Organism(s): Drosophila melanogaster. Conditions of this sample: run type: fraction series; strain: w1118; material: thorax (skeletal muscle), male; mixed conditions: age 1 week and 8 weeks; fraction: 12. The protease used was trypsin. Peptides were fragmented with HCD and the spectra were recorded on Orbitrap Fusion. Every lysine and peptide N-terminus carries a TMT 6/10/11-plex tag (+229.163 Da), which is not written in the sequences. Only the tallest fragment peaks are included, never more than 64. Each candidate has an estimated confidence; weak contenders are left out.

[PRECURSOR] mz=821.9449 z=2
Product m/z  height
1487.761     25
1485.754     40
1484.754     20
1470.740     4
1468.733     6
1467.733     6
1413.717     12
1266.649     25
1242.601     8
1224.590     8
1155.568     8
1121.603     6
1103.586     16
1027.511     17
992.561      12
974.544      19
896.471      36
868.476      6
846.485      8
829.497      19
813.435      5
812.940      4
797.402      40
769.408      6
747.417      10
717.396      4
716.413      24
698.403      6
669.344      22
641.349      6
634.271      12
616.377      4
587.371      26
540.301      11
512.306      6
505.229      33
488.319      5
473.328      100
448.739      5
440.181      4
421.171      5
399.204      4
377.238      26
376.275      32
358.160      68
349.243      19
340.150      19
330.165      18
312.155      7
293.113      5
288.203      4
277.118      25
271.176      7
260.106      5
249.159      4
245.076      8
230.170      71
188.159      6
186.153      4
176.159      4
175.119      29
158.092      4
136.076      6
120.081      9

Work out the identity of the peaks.
  175.119 y1 +R
  288.203 y2 +L
  488.319 y4 +SI
  616.377 y5 +Q
  747.417 y6 +M
  846.485 y7 +V
  974.544 y8 +Q
  1103.586 y9 +E
  1266.649 y10 +Y
  377.238 b1 +F
  540.301 b2 +Y
  669.344 b3 +E
  797.402 b4 +Q
  896.471 b5 +V
  1027.511 b6 +M
  1155.568 b7 +Q
  1242.601 b8 +S
  158.092 y1-NH3
  271.176 y2-NH3
  1224.590 b8-H2O
  349.243 a1
  512.306 a2
  641.349 a3
  769.408 a4
  868.476 a5
  812.940 precursor-H2O++
  813.435 precursor-NH3++
  421.171 internal YEQ
  120.081 immonium F
  136.076 immonium Y
  230.170 cleaved tag

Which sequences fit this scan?
  FYEQVMQSILR (confident)

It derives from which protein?
Protein pelota (pelo, P48612), residues 185 to 195.

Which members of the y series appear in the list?
y1, y2, y4, y5, y6, y7, y8, y9 and y10.

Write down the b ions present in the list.
b1, b2, b3, b4, b5, b6, b7 and b8.